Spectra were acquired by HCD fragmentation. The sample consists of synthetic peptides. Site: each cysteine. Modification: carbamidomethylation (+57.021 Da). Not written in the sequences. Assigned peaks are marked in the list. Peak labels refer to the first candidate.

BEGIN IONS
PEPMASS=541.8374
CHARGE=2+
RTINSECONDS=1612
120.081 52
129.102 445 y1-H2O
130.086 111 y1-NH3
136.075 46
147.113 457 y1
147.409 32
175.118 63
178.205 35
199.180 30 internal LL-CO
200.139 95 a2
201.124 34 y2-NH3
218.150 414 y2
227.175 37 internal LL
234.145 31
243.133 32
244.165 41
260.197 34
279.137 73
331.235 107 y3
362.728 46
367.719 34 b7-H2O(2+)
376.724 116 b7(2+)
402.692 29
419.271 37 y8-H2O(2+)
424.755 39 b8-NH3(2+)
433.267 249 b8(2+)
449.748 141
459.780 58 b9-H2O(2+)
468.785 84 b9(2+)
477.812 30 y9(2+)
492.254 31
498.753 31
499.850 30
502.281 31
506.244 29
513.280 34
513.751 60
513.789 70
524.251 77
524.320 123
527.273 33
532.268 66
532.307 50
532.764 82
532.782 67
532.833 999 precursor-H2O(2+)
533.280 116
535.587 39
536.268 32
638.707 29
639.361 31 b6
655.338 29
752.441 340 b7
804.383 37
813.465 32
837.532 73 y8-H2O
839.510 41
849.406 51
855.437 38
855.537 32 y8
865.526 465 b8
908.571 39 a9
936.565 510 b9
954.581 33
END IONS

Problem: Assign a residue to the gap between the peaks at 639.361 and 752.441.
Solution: Taking the difference yields 113.080, in agreement with leucine or isoleucine (L/I), residue mass 113.084.

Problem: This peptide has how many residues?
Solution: Length: 10 residues.

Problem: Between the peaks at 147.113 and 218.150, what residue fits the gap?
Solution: gap=71.037; residue=alanine (A); residue mass=71.037

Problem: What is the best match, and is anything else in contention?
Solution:
#1 QVRAPSLLAK	confident, 99%

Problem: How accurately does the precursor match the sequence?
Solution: The theoretical m/z is 541.8377, which gives an error of -0.5 ppm.

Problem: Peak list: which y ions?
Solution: y1, y2, y3, y8 and y9.

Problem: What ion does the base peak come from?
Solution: Peak at m/z 532.833, assigned precursor-H2O(2+): the whole peptide after loss of water.